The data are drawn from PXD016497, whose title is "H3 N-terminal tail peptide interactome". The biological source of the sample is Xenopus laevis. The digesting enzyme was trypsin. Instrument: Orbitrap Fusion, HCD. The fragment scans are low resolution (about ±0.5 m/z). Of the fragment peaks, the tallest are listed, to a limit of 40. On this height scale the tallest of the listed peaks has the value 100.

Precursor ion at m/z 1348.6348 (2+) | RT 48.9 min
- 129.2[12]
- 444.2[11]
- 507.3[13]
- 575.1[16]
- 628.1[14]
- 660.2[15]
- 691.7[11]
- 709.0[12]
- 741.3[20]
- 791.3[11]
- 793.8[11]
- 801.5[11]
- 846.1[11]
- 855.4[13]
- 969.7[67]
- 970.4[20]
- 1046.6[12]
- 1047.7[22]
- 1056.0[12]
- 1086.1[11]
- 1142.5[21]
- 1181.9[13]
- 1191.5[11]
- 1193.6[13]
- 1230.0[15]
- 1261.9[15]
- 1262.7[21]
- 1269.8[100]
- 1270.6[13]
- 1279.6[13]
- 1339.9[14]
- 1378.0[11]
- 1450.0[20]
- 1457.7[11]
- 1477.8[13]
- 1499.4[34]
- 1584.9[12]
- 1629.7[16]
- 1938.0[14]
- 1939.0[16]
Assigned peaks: 507.3 [y(4)-H2O] | 660.2 [b(7)] | 741.3 [b(8)-H2O] | 855.4 [y(7)] | 969.7 [y(17)++] | 970.4 [y(8)] | 1047.7 [y(19)++] | 1142.5 [y(10)] | 1191.5 [y(22)++] | 1279.6 [y(11)] | 1339.9 [precursor-H2O++] | 1499.4 [y(13)] | 1938.0 [y(17)] | 1939.0 [y(17) isotope]
ID: AIMSEAGVPVIEGYHGDDQSDQHLK
Match confidence: 90%
Runners-up: -
Mods: none
Formula: C115H178N32O41S
Monoisotopic mass: 2695.2548 Da
Precursor error: +0.1 ppm
Cleavages seen: 9 of 24
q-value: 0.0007
Neutral mass: 2695.255 Da
Order not shown by the fragments: A1-M3, S4-A6, P9-E12, G13-Y14, G16-D17, Q19-K25